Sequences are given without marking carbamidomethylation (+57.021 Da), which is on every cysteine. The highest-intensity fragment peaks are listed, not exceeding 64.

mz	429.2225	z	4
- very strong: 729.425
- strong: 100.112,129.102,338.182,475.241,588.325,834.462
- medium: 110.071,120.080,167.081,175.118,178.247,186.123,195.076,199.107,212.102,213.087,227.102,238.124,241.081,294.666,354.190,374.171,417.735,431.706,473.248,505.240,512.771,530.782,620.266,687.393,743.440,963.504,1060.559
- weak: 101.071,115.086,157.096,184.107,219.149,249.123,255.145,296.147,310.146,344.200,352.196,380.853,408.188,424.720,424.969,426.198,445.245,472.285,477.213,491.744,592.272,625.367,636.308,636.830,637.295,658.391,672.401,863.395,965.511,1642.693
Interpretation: QEGKPNPEFVLHYR
Confidence in the match: 99%
Modifications: none
Elemental formula: C78H116N22O22
Calculated monoisotopic mass: 1712.8635 Da
Mass error: -1.5 ppm
Explained intensity: 59%
Bond coverage: 8 of 13
Measured neutral mass: 1712.861 Da
Residues the ladder does not order: Q1-N6
Fragment annotation:
- 175.118: y1
- 338.182: y2
- 475.241: y3
- 238.124: y3++
- 588.325: y4
- 294.666: y4++
- 687.393: y5
- 344.200: y5++
- 834.462: y6
- 417.735: y6++
- 963.504: y7
- 1060.559: y8
- 530.782: y8++
- 354.190: y8+++
- 473.248: y7-H2O++
- 241.081: b2-NH3
- 426.198: b4-NH3
- 636.308: b6-H2O
- 637.295: b6-NH3
- 863.395: b8-NH3
- 431.706: b8-H2O++
- 505.240: b9-H2O++
- 101.071: a1
- 424.720: p-H2O++++
- 424.969: p-NH3++++
- 184.107: internal PN-CO
- 186.123: internal GK
- 199.107: internal PE-CO
- 212.102: internal PN
- 227.102: internal PE
- 374.171: internal PEF
- 110.071: immonium H
- 120.080: immonium F

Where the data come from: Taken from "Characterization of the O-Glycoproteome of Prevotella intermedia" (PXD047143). Biological source: Prevotella intermedia ATCC 25611 = DSM 20706. The sample: strain: ATCC 25611. Protein digestion was performed with trypsin. Acquisition instrument: Orbitrap Fusion Lumos.